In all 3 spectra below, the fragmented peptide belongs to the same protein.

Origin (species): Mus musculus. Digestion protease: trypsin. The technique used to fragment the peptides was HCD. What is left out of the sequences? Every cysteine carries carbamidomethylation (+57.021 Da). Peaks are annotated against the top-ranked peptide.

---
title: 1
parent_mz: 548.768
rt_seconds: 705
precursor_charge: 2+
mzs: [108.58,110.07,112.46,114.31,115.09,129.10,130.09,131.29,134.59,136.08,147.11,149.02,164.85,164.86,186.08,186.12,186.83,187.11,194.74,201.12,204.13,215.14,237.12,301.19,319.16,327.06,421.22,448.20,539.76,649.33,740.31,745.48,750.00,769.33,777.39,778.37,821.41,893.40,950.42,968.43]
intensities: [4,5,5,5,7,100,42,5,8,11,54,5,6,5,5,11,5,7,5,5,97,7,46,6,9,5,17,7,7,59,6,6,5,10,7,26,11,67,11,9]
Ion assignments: 147.11 (y1); 204.13 (y2); 319.16 (y3); 448.20 (y4); 421.22 (b3); 649.33 (b5); 778.37 (b6); 893.40 (b7); 950.42 (b8); 129.10 (y1-H2O); 130.09 (y1-NH3); 186.12 (y2-H2O); 187.11 (y2-NH3); 237.12 (a2); 539.76 (prec-H2O 2+); 136.08 (immonium Y)
Peptide: TYRLDEDGK, 0.99

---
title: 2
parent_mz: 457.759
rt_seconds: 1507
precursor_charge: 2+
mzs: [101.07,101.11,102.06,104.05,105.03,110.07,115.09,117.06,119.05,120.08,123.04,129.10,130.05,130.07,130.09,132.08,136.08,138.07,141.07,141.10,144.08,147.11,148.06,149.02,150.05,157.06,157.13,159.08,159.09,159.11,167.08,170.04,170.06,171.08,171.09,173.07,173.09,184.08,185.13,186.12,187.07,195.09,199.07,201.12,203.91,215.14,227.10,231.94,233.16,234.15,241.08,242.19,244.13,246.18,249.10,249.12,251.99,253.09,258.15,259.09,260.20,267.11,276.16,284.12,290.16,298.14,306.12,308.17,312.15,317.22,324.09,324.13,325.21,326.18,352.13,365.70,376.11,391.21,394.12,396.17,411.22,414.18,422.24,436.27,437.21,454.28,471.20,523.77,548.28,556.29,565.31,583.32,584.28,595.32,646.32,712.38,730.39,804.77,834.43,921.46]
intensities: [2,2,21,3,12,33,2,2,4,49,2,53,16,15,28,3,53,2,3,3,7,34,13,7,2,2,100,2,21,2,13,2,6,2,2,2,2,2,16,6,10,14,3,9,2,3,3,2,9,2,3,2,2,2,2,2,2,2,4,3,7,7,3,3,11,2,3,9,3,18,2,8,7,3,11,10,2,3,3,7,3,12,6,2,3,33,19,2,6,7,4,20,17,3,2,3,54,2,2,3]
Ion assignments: 147.11 (y1); 260.20 (y2); 317.22 (y3); 454.28 (y4); 583.32 (y5); 730.39 (y6); 365.70 (y6 2+); 422.24 (y7 2+); 185.13 (b2); 129.10 (y1-H2O); 130.09 (y1-NH3); 242.19 (y2-H2O); 436.27 (y4-H2O); 565.31 (y5-H2O); 712.38 (y6-H2O); 157.13 (a2); 195.09 (int(HG)); 249.10 (int(EH-H2O)); 267.11 (int(EH)); 306.12 (int(EHG-H2O)); 308.17 (int(HGL)); 324.13 (int(EHG)); 396.17 (int(FEH-H2O)); 414.18 (int(FEH)); 437.21 (int(EHGL)); 471.20 (int(FEHG)); 101.11 (immonium K); 102.06 (immonium E); 110.07 (immonium H); 120.08 (immonium F)
Peptide: ALFEHGLK, 0.99

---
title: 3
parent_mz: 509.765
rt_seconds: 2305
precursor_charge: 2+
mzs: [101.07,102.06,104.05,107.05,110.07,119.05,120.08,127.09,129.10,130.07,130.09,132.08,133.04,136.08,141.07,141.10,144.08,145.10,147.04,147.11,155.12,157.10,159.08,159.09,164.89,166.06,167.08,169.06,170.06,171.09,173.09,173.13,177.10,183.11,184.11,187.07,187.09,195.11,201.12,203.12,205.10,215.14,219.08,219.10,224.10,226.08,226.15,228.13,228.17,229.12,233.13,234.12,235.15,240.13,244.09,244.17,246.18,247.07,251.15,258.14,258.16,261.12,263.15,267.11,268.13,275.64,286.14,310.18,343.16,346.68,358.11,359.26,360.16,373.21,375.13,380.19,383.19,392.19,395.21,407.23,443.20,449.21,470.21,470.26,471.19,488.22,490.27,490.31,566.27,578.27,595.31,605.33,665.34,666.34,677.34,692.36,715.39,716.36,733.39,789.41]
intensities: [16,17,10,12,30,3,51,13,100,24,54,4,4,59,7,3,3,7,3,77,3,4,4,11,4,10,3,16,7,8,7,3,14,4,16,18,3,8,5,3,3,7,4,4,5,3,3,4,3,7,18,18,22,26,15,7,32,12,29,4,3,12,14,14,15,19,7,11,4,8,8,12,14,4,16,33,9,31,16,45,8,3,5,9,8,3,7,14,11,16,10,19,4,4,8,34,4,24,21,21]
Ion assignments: 147.11 (y1); 246.18 (y2); 359.26 (y3); 490.31 (y4); 605.33 (y5); 733.39 (y6); 187.07 (b2); 286.14 (b3); 129.10 (y1-H2O); 130.09 (y1-NH3); 228.17 (y2-H2O); 715.39 (y6-H2O); 716.36 (y6-NH3); 169.06 (b2-H2O); 268.13 (b3-H2O); 102.06 (a1); 159.08 (a2); 258.14 (a3); 343.16 (int(VQD)); 360.16 (int(DML)); 375.13 (int(QDM)); 488.22 (int(QDML)); 101.07 (immonium Q); 104.05 (immonium M)
Peptide: EGVQDMLVK, 0.99

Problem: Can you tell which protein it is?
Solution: Small G protein signaling modulator 3 (Sgsm3, Q8VCZ6).

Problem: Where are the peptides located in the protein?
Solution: ALFEHGLK (570-577), TYRLDEDGK (616-624), EGVQDMLVK (732-740).

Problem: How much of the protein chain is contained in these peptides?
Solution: They account for 26 of the protein's 750 residues (3%).